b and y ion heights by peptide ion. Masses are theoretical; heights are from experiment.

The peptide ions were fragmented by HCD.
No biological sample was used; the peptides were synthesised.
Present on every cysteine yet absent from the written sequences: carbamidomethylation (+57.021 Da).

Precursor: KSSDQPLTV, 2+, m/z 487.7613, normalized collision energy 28
118.086 33 y1+
216.134 2 b2+
219.134 100 y2+
273.630 12 b5++
322.156 34 b6++
332.218 2 y3+
378.698 7 b7++
418.193 8 b4+
429.222 46 b8++
429.271 9 y4+
546.252 100 b5+
643.305 11 b6+
756.389 98 b7+
857.436 41 b8+

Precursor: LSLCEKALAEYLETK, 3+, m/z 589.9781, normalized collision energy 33
147.113 22 y1+
201.123 64 b2+
245.647 1 y4++
248.160 97 y2+
314.207 2 b3+
327.179 4 y5++
366.191 1 b6++
377.203 33 y3+
401.710 4 b7++
427.219 1 y7++
474.238 3 b4+
490.287 39 y4+
493.771 1 b9++
519.279 1 y9++
558.292 2 b10++
583.327 14 y10++
603.281 7 b5+
639.824 2 b11++
647.848 9 y11++
653.350 54 y5+
696.366 2 b12++
727.863 83 y12++
731.376 6 b6+
782.393 44 y6+
784.405 71 y13++
802.413 39 b7+
827.921 100 y14++
853.430 66 y7+
915.497 11 b8+
966.514 33 y8+
986.534 4 b9+
1037.551 43 y9+
1115.577 4 b10+
1165.646 17 y10+
1278.640 3 b11+
1294.689 12 y11+
1454.720 4 y12+

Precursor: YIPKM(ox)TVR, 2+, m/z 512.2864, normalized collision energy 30
175.119 2 y1+
274.187 1 y2+
277.155 8 b2+
325.686 2 y5++
374.207 100 b3+
374.213 100 y6++
375.235 1 y3+
430.755 3 y7++
522.270 5 y4+
649.338 1 b5+
650.365 3 y5+
747.418 44 y6+
860.502 1 y7+

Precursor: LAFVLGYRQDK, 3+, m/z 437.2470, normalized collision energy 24
147.113 4 y1+
185.128 20 b2+
332.197 2 b3+
383.696 2 y6++
440.238 19 y7++
489.772 16 y8++
524.801 2 b9++
563.306 100 y9++
598.825 64 y10++
766.384 4 y6+
879.468 5 y7+